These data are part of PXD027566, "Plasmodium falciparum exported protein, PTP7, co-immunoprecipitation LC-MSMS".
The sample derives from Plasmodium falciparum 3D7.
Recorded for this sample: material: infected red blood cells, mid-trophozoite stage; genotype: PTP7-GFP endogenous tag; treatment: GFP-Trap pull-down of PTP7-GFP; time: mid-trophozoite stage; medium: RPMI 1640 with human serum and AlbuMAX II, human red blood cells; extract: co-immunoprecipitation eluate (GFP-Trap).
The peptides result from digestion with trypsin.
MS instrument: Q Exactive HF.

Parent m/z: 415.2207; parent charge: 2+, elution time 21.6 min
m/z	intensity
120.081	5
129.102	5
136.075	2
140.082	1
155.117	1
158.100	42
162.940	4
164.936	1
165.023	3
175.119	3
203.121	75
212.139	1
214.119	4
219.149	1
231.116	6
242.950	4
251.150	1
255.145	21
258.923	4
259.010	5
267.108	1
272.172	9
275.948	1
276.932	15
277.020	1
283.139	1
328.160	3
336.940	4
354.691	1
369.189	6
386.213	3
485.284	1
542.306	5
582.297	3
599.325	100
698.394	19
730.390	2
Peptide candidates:
  MVGGVNPR (very high)
Modified residues: none
Elemental formula: C34H60N12O10S
Theoretical neutral mass: 828.4276 Da
Precursor error: -0.9 ppm
Share of listed intensity explained: 71%
Source protein: Succinate--CoA ligase [ADP-forming] subunit alpha, mitochondrial (PF3D7_1108500, Q8IIR8)
Measured neutral mass: 828.427 Da
Matched peaks:
120.081	5	none
129.102	5	none
136.075	2	none
140.082	1	none
155.117	1	none
158.100	42	none
162.940	4	none
164.936	1	none
165.023	3	none
175.119	3	y1
203.121	75	a2
212.139	1	none
214.119	4	internal VN
219.149	1	none
231.116	6	b2
242.950	4	none
251.150	1	none
255.145	21	y2-17
258.923	4	none
259.010	5	none
267.108	1	none
272.172	9	y2
275.948	1	none
276.932	15	none
277.020	1	none
283.139	1	none
328.160	3	internal GGVN
336.940	4	none
354.691	1	none
369.189	6	y3-17
386.213	3	y3
485.284	1	y4
542.306	5	y5
582.297	3	y6-17
599.325	100	y6
698.394	19	y7
730.390	2	none